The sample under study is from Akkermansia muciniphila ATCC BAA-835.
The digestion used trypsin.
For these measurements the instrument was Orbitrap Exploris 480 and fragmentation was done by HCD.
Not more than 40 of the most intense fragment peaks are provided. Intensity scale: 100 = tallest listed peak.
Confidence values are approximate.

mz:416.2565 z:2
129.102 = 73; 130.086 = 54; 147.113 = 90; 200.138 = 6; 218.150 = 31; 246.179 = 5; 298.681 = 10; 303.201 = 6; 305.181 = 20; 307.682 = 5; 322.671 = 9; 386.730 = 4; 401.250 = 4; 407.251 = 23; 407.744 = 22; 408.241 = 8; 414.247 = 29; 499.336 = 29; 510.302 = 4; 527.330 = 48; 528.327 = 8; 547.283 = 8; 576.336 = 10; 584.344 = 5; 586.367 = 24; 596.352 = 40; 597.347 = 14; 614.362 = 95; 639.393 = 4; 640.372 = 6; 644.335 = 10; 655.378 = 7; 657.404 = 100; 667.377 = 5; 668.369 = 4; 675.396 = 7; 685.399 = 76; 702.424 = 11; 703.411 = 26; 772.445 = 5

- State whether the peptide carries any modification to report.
  None to report.

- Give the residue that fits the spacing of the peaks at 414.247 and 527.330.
  The separation is 113.083, consistent with leucine or isoleucine (L/I) at residue mass 113.084.

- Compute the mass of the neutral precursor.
  830.498 Da = 2 × (m/z − 1.00728).

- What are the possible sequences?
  {"RVTGLSAK": 0.99}

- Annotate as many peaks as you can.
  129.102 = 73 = y1-H2O; 130.086 = 54 = y1-NH3; 147.113 = 90 = y1; 200.138 = 6 = y2-H2O; 218.150 = 31 = y2; 246.179 = 5 = unknown; 298.681 = 10 = b6-H2O^2+; 303.201 = 6 = unknown; 305.181 = 20 = y3; 307.682 = 5 = b6^2+; 322.671 = 9 = unknown; 386.730 = 4 = unknown; 401.250 = 4 = unknown; 407.251 = 23 = parent-H2O^2+; 407.744 = 22 = parent-NH3^2+; 408.241 = 8 = unknown; 414.247 = 29 = b4; 499.336 = 29 = a5; 510.302 = 4 = b5-NH3; 527.330 = 48 = b5; 528.327 = 8 = unknown; 547.283 = 8 = unknown; 576.336 = 10 = y6; 584.344 = 5 = unknown; 586.367 = 24 = a6; 596.352 = 40 = b6-H2O; 597.347 = 14 = unknown; 614.362 = 95 = b6; 639.393 = 4 = unknown; 640.372 = 6 = unknown; 644.335 = 10 = unknown; 655.378 = 7 = unknown; 657.404 = 100 = a7; 667.377 = 5 = unknown; 668.369 = 4 = b7-NH3; 675.396 = 7 = unknown; 685.399 = 76 = b7; 702.424 = 11 = unknown; 703.411 = 26 = unknown; 772.445 = 5 = unknown

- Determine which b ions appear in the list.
  b4, b5, b6 and b7.

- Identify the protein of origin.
  Small ribosomal subunit protein bS18 (Amuc_0094, B2ULP5), residues 55 to 62.

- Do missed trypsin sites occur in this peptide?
  Number missed: 1, directly after R1.

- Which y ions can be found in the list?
  y1, y2, y3 and y6.